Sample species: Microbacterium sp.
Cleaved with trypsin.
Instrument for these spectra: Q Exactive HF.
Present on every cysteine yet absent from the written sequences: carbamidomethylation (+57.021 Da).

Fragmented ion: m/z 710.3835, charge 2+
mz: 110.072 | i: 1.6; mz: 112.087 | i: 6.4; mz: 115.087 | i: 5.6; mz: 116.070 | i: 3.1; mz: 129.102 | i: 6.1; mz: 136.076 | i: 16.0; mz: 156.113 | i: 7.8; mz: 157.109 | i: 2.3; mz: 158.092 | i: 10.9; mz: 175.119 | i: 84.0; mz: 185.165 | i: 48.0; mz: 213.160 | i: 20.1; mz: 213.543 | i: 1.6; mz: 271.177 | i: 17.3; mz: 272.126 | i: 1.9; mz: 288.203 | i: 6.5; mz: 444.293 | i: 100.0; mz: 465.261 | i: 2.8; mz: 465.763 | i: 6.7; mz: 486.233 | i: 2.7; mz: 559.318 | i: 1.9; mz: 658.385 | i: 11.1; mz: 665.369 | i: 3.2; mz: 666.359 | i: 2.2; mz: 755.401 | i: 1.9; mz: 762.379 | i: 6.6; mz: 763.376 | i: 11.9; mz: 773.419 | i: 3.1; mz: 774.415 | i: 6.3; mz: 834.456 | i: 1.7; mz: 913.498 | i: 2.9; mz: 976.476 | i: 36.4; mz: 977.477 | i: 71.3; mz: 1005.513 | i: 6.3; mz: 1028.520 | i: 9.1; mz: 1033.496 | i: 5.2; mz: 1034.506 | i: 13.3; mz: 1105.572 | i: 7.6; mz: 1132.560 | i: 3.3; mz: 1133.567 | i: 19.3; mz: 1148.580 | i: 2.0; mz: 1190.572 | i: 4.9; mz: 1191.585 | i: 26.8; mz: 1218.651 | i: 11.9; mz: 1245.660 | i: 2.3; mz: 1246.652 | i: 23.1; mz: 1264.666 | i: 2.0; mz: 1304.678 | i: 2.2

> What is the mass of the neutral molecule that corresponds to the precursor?
1418.752 Da, found by subtracting 1.00728 from the m/z and multiplying the difference by 2.

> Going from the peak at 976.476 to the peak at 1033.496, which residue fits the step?
With a residue mass of 57.021, glycine (G) matches the gap of 57.020.

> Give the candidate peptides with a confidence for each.
VIYDRDVDGVLR, 0.99

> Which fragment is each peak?
444.293  y4
175.119  y1
185.165  a2
976.476  b8
213.160  b2
271.177  y2-NH3
136.076  Y immonium
658.385  y6
158.092  y1-NH3
762.379  b6
288.203  y2
112.087  R-NH3 immonium
1033.496  b9
1190.572  y10-NH3
1132.560  b10
773.419  y7
465.261  y8^2
486.233  internal-DRDV
157.109  y1-H2O
1245.660  b11
755.401  y7-H2O
559.318  y5
272.126  internal-VDG

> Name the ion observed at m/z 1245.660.
m/z 1245.660 is due to b11, that is, the first 11 residues (VIYDRDVDGVL), charge 1+.

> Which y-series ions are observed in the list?
y1, y2, y4, y5, y6, y7 and y8.